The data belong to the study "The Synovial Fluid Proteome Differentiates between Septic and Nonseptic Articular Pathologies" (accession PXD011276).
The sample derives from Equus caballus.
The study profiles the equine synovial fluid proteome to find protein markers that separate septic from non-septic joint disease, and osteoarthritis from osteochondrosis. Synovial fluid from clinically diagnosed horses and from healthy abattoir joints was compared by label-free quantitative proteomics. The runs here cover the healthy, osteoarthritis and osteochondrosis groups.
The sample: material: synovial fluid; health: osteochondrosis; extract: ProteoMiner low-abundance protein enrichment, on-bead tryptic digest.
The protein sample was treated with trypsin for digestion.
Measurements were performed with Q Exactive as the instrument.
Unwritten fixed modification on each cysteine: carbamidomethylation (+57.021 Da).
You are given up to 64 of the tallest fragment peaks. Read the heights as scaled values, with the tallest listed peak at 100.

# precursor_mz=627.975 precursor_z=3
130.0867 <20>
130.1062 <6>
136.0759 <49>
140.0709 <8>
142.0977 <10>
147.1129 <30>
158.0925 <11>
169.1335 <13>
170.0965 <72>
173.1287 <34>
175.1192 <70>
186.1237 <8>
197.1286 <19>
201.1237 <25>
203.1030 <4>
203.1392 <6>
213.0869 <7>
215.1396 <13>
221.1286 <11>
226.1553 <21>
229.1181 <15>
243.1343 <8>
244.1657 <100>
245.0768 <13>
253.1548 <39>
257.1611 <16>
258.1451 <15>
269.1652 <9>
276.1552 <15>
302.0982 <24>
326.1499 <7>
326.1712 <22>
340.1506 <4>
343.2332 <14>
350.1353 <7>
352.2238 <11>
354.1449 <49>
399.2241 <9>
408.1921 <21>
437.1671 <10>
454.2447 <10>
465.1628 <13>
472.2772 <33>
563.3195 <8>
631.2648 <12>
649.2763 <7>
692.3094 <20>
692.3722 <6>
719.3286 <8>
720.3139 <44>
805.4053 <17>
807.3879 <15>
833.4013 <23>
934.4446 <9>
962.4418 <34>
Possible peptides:
- R(+0.98)PCFSALELDEGYVPK - possible
Measured neutral mass: 1880.903 Da
What each peak is:
130.0867 <20> (y1-17)
130.1062 <6> (unknown)
136.0759 <49> (immonium Y)
140.0709 <8> (unknown)
142.0977 <10> (unknown)
147.1129 <30> (y1)
158.0925 <11> (unknown)
169.1335 <13> (unknown)
170.0965 <72> (unknown)
173.1287 <34> (unknown)
175.1192 <70> (unknown)
186.1237 <8> (unknown)
197.1286 <19> (unknown)
201.1237 <25> (unknown)
203.1030 <4> (unknown)
203.1392 <6> (unknown)
213.0869 <7> (unknown)
215.1396 <13> (unknown)
221.1286 <11> (unknown)
226.1553 <21> (y2-18)
229.1181 <15> (unknown)
243.1343 <8> (unknown)
244.1657 <100> (y2)
245.0768 <13> (unknown)
253.1548 <39> (unknown)
257.1611 <16> (unknown)
258.1451 <15> (unknown)
269.1652 <9> (unknown)
276.1552 <15> (unknown)
302.0982 <24> (internal DEG)
326.1499 <7> (unknown)
326.1712 <22> (unknown)
340.1506 <4> (unknown)
343.2332 <14> (y3)
350.1353 <7> (internal EGY)
352.2238 <11> (unknown)
354.1449 <49> (unknown)
399.2241 <9> (unknown)
408.1921 <21> (unknown)
437.1671 <10> (unknown)
454.2447 <10> (unknown)
465.1628 <13> (internal DEGY)
472.2772 <33> (unknown)
563.3195 <8> (y5)
631.2648 <12> (b5-18)
649.2763 <7> (b5)
692.3094 <20> (unknown)
692.3722 <6> (unknown)
719.3286 <8> (unknown)
720.3139 <44> (b6)
805.4053 <17> (a7)
807.3879 <15> (y7)
833.4013 <23> (b7)
934.4446 <9> (a8)
962.4418 <34> (b8)